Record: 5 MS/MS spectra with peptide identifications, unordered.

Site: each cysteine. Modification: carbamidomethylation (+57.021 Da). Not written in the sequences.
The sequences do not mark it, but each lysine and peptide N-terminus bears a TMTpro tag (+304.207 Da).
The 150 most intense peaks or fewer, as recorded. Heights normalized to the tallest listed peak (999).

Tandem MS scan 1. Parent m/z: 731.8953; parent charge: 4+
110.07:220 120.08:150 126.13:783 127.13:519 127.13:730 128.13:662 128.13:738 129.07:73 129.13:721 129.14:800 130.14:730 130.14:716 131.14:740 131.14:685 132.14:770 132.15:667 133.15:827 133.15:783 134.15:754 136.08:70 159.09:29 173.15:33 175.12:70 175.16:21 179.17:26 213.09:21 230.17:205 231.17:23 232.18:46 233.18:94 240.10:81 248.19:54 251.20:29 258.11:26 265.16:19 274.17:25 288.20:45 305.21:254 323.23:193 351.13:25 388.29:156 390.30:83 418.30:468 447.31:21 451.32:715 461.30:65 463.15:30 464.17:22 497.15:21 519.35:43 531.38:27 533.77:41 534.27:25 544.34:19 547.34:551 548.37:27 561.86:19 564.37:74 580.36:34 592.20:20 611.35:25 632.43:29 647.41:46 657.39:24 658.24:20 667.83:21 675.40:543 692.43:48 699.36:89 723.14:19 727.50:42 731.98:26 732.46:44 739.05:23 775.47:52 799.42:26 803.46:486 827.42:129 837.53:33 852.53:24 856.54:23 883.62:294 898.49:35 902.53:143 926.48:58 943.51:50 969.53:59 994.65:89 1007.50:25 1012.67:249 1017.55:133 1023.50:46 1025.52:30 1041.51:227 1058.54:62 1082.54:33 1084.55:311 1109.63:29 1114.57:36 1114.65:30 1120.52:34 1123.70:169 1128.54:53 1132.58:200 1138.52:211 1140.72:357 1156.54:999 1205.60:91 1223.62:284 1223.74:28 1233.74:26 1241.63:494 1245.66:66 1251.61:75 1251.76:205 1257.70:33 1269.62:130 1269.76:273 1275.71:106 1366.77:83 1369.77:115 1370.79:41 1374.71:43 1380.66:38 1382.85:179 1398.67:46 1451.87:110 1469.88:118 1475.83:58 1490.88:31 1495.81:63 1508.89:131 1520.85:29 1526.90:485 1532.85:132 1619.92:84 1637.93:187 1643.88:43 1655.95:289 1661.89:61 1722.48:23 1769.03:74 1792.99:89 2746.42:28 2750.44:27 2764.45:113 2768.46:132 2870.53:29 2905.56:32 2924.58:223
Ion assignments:
  451.32 y_1 +K
  883.62 y_2 +K
  1012.67 y_3 +E
  1140.72 y_4 +Q
  1269.76 y_5 +E
  1382.85 y_6 +L
  1469.88 y_7 +S
  1526.90 y_8 +G
  1655.95 y_9 +E
  1769.03 y_10 +L
  418.30 b_1 +L
  547.34 b_2 +E
  675.40 b_3 +Q
  803.46 b_4 +Q
  902.53 b_5 +V
  1041.51 b_6 +D(al)
  1156.54 b_7 +D
  1269.62 b_8 +L
  1398.67 b_9 +E
  994.65 y_3-H2O
  1123.70 y_4-NH3
  561.86 y_4-H2O^2
  1251.76 y_5-H2O
  1451.87 y_7-H2O
  1508.89 y_8-H2O
  1637.93 y_9-H2O
  657.39 b_3-H2O
  1023.50 b_6-H2O
  1138.52 b_7-H2O
  1251.61 b_8-H2O
  1380.66 b_9-H2O
  390.30 a_1
  519.35 a_2
  647.41 a_3
  775.47 a_4
  1128.54 a_7
  1241.63 a_8
  2924.58 prec
  240.10 EQ-H2O internal
  258.11 EQ internal
  497.15 D(al)DLE internal
  305.21 tag ion
  126.13 tag reporter
  127.13 tag reporter
  127.13 tag reporter
  128.13 tag reporter
  128.13 tag reporter
  129.13 tag reporter
  129.14 tag reporter
  130.14 tag reporter
  130.14 tag reporter
  131.14 tag reporter
  131.14 tag reporter
  132.14 tag reporter
  132.15 tag reporter
  133.15 tag reporter
  133.15 tag reporter
  134.15 tag reporter
Rank 1: LEQQVDDLEGSLEQEKK, carrying an aluminium ion in place of three protons (+23.958 Da) at an undetermined site - good
Observed mass: 2923.552 Da

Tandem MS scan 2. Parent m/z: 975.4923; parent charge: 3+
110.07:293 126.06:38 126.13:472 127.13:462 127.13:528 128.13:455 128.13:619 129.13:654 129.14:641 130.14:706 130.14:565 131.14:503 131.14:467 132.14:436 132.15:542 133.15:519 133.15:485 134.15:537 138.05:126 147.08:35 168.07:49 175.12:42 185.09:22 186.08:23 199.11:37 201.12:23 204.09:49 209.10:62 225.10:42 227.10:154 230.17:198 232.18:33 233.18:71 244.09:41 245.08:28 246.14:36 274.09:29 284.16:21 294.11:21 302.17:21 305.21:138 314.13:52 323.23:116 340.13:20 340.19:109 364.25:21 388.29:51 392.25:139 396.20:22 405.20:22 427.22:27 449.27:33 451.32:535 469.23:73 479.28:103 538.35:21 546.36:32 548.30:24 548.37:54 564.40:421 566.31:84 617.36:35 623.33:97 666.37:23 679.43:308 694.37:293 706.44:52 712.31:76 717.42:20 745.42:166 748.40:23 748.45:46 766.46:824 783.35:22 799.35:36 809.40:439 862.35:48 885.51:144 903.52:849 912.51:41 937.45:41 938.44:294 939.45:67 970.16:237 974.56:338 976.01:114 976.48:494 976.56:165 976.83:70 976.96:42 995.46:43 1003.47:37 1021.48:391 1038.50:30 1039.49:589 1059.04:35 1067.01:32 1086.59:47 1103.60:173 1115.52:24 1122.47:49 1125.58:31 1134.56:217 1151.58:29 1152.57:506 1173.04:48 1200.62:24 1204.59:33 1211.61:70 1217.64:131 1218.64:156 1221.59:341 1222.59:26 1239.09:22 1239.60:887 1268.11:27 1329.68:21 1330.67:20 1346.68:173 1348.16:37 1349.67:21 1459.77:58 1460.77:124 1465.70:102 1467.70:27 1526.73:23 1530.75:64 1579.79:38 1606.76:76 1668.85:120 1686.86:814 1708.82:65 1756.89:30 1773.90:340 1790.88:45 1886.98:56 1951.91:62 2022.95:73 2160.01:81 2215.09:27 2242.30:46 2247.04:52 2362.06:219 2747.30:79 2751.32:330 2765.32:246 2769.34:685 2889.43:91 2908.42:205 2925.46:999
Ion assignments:
  451.32 y_1 +K
  564.40 y_2 +I
  679.43 y_3 +D
  766.46 y_4 +S
  903.52 y_5 +H
  1103.60 y_7 +EA
  1217.64 y_8 +N
  1346.68 y_9 +E
  1459.77 y_10 +L
  1151.58 y_18^2
  392.25 b_1 +S
  479.28 b_2 +S
  566.31 b_3 +S
  623.33 b_4 +G
  694.37 b_5 +A
  809.40 b_6 +N(deam)
  938.44 b_7 +E
  1039.49 b_8 +T
  1152.57 b_9 +L
  1239.60 b_10 +S
  1465.70 b_12 +PE
  748.45 y_4-H2O
  885.51 y_5-H2O
  1200.62 y_8-NH3
  1668.85 y_12-NH3
  548.30 b_3-H2O
  1021.48 b_8-H2O
  1134.56 b_9-H2O
  1221.59 b_10-H2O
  364.25 a_1
  666.37 a_5
  1211.61 a_10
  185.09 SP internal
  199.11 PE-CO internal
  201.12 LS internal
  209.10 AH internal
  225.10 HS internal
  227.10 PE internal
  244.09 EN internal
  245.08 N(deam)E internal
  284.16 TLS-H2O internal
  302.17 TLS internal
  314.13 SPE internal
  340.13 HSD internal
  340.19 PEL internal
  427.22 LSPE internal
  469.23 PELE internal
  712.31 PELENE internal
  110.07 immonium H
  305.21 tag ion
  126.13 tag reporter
  127.13 tag reporter
  127.13 tag reporter
  128.13 tag reporter
  128.13 tag reporter
  129.13 tag reporter
  129.14 tag reporter
  130.14 tag reporter
  130.14 tag reporter
  131.14 tag reporter
  131.14 tag reporter
  132.14 tag reporter
  132.15 tag reporter
  133.15 tag reporter
  133.15 tag reporter
  134.15 tag reporter
  939.45 b_7+i
  1218.64 y_8+i
  1222.59 b_10-H2O+i
Rank 1: SSSGAN(deam)ETLSPELENEAHSDIK - firm
Molecular formula: C110[13C]14H200N28[15N]4O48 | Theoretical neutral mass: 2923.4544 Da | Bonds covered: 19 of 21 | Observed mass: 2923.455 Da | Order not shown by the fragments: P11-E12, E16-A17

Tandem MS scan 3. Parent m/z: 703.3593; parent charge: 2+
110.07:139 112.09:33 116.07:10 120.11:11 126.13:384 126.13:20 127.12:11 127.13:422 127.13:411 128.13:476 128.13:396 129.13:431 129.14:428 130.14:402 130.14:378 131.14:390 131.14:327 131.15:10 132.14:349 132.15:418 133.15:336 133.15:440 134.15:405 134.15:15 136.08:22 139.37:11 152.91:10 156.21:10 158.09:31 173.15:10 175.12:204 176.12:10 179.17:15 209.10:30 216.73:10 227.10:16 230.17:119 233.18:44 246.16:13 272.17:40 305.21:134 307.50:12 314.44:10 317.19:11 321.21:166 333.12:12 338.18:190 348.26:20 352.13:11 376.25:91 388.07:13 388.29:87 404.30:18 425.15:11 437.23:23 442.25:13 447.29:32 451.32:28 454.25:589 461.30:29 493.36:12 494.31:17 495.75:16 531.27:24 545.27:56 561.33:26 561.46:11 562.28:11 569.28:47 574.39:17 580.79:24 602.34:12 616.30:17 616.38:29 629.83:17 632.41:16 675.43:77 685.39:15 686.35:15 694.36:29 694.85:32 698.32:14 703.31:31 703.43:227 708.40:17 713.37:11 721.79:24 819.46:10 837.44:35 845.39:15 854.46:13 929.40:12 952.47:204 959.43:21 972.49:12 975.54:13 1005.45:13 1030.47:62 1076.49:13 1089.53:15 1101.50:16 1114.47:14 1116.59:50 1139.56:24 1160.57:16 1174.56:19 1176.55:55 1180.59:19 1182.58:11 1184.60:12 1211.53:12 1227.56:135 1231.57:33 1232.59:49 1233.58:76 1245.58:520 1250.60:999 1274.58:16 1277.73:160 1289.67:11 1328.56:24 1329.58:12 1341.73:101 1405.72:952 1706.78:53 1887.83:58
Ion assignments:
  175.12 y_1 +R
  246.16 y_2 +A
  317.19 y_3 +A
  454.25 y_4 +H
  569.28 y_5 +N(deam)
  698.32 y_6 +E
  845.39 y_7 +F
  959.43 y_8 +N
  1030.47 y_9 +A
  376.25 b_1 +A
  447.29 b_2 +A
  561.33 b_3 +N
  708.40 b_4 +F
  837.44 b_5 +E
  952.47 b_6 +N(deam)
  1089.53 b_7 +H
  545.27 b_7^2
  1160.57 b_8 +A
  580.79 b_8^2
  616.30 b_9^2 +A
  158.09 y_1-NH3
  437.23 y_4-NH3
  348.26 a_1
  694.36 prec-H2O^2
  694.85 prec-NH3^2
  1405.72 prec
  110.07 immonium H
  112.09 immonium R-NH3
  305.21 tag ion
  126.13 tag reporter
  126.13 tag reporter
  127.12 tag reporter
  127.13 tag reporter
  127.13 tag reporter
  128.13 tag reporter
  128.13 tag reporter
  129.13 tag reporter
  129.14 tag reporter
  130.14 tag reporter
  130.14 tag reporter
  131.14 tag reporter
  131.14 tag reporter
  131.15 tag reporter
  132.14 tag reporter
  132.15 tag reporter
  133.15 tag reporter
  133.15 tag reporter
  134.15 tag reporter
  134.15 tag reporter
  176.12 y_1+i
Rank 1: AANFEN(deam)HAAR - firm
Molecular formula: C54[13C]7H93N17[15N]2O19 | Theoretical neutral mass: 1404.7071 Da | Bonds covered: 9 of 9 | Observed mass: 1404.704 Da | Order not shown by the fragments: none

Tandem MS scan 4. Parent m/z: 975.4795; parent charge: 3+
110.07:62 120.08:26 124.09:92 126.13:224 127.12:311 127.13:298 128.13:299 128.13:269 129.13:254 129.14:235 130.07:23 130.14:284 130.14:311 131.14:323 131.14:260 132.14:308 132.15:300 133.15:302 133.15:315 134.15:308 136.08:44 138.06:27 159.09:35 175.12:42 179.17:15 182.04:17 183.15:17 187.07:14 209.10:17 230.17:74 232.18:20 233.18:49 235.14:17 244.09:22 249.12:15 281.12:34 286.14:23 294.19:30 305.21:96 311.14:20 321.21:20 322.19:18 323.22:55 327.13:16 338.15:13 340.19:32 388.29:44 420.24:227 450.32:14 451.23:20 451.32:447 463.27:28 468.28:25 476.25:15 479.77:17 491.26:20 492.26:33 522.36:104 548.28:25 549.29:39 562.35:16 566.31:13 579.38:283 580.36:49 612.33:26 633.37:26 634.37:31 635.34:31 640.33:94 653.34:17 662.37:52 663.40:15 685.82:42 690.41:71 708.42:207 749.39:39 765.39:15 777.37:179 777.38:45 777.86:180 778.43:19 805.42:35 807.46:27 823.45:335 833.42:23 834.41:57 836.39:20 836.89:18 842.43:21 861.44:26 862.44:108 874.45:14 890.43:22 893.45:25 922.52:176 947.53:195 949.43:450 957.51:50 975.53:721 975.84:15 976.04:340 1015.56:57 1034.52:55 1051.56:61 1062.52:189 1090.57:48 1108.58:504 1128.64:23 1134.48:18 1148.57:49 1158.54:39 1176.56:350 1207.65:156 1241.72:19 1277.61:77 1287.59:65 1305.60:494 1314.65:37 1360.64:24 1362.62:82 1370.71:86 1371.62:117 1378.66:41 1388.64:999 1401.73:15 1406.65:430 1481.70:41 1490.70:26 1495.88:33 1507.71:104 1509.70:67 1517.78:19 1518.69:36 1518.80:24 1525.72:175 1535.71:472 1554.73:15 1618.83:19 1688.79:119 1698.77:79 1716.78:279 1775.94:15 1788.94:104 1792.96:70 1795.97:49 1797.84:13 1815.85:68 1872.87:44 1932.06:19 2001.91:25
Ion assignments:
  451.32 y_1 +K
  522.36 y_2 +A
  579.38 y_3 +G
  708.42 y_4 +E
  823.45 y_5 +D
  922.52 y_6 +V
  1051.56 y_7 +E
  1108.58 y_8 +G
  1207.65 y_9 +V
  1370.71 y_10 +Y
  1517.78 y_11 +F
  1618.83 y_12 +T
  874.45 y_13^2 +E
  420.24 b_1 +N(deam)
  640.33 b_3 +GY
  777.38 b_4 +H
  834.41 b_5 +G
  949.43 b_6 +D
  1062.52 b_7 +L
  1176.56 b_8 +N
  1305.60 b_9 +E
  1406.65 b_10 +T
  1716.78 b_12 +FY
  1815.85 b_13 +V
  1872.87 b_14 +G
  2001.91 b_15 +E
  562.35 y_3-NH3
  690.41 y_4-H2O
  1034.52 y_7-NH3
  1090.57 y_8-H2O
  1158.54 b_8-H2O
  1287.59 b_9-H2O
  1388.64 b_10-H2O
  1535.71 b_11-H2O
  1698.77 b_12-H2O
  1797.84 b_13-H2O
  612.33 a_3
  749.39 a_4
  1148.57 a_8
  1277.61 a_9
  1378.66 a_10
  1688.79 a_12
  187.07 GE internal
  244.09 NE internal
  249.12 TF internal
  286.14 GDL internal
  311.14 FY internal
  110.07 immonium H
  120.08 immonium F
  136.08 immonium Y
  305.21 tag ion
  126.13 tag reporter
  127.12 tag reporter
  127.13 tag reporter
  128.13 tag reporter
  128.13 tag reporter
  129.13 tag reporter
  129.14 tag reporter
  130.14 tag reporter
  130.14 tag reporter
  131.14 tag reporter
  131.14 tag reporter
  132.14 tag reporter
  132.15 tag reporter
  133.15 tag reporter
  133.15 tag reporter
  134.15 tag reporter
  1518.80 y_11+i
Rank 1: N(deam)GYHGDLNETFYVGEVDEGAK as its M+1 isotope - good
Molecular formula: C117[13C]14H193N27[15N]4O44 | Theoretical neutral mass: 2922.4169 Da | Bonds covered: 19 of 20 | Observed mass: 2923.417 Da (M+1 peak) | Order not shown by the fragments: G2-Y3

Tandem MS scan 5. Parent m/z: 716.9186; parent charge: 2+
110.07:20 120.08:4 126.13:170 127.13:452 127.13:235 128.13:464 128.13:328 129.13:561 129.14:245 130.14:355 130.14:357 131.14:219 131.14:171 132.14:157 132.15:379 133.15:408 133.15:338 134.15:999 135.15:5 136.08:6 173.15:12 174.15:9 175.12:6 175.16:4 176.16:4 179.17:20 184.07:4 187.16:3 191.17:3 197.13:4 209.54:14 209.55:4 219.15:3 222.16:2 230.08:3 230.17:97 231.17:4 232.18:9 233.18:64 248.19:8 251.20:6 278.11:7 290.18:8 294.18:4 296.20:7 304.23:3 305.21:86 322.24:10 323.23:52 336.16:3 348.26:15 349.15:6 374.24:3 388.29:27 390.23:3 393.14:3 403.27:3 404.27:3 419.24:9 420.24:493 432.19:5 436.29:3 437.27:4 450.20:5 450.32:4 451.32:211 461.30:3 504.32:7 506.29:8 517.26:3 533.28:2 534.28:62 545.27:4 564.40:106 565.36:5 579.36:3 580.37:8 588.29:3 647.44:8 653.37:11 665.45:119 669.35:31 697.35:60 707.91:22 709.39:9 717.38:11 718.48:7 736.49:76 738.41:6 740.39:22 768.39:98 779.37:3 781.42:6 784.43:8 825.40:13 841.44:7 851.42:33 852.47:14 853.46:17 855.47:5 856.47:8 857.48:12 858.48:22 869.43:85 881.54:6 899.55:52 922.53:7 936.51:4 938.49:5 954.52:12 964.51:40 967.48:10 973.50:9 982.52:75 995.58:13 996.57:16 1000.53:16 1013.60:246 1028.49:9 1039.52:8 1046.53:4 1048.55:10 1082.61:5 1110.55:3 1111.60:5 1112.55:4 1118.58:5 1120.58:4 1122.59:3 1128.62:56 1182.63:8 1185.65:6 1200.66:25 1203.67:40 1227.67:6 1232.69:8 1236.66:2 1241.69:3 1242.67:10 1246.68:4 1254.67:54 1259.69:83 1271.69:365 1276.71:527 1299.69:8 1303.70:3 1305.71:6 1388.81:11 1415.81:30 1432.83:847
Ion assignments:
  451.32 y_1 +K
  564.40 y_2 +L
  665.45 y_3 +T
  736.49 y_4 +A
  899.55 y_5 +Y
  1013.60 y_6 +N
  420.24 b_1 +N(deam)
  534.28 b_2 +N
  697.35 b_3 +Y
  768.39 b_4 +A
  869.43 b_5 +T
  982.52 b_6 +L
  647.44 y_3-H2O
  718.48 y_4-H2O
  881.54 y_5-H2O
  995.58 y_6-H2O
  996.57 y_6-NH3
  517.26 b_2-NH3
  851.42 b_5-H2O
  964.51 b_6-H2O
  506.29 a_2
  669.35 a_3
  740.39 a_4
  841.44 a_5
  954.52 a_6
  707.91 prec-H2O^2
  1432.83 prec
  278.11 NY internal
  336.16 YAT internal
  349.15 NYA internal
  450.20 NYAT internal
  136.08 immonium Y
  305.21 tag ion
  126.13 tag reporter
  127.13 tag reporter
  127.13 tag reporter
  128.13 tag reporter
  128.13 tag reporter
  129.13 tag reporter
  129.14 tag reporter
  130.14 tag reporter
  130.14 tag reporter
  131.14 tag reporter
  131.14 tag reporter
  132.14 tag reporter
  132.15 tag reporter
  133.15 tag reporter
  133.15 tag reporter
  134.15 tag reporter
  135.15 tag reporter
Rank 1: N(deam)NYATLK - firm
Molecular formula: C52[13C]14H107N11[15N]4O19 | Theoretical neutral mass: 1431.8219 Da | Bonds covered: 6 of 6 | Observed mass: 1431.823 Da | Order not shown by the fragments: none

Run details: Sample origin: Python bivittatus. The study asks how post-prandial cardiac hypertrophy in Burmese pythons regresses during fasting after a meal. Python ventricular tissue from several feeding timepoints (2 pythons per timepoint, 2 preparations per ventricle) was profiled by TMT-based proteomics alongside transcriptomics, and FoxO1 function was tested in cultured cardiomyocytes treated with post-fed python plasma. The digest was prepared with trypsin. The mass spectrometer was Q Exactive HF-X. These are deconvoluted peaks, so an ion of higher charge, the precursor included, can appear at its 1+ m/z.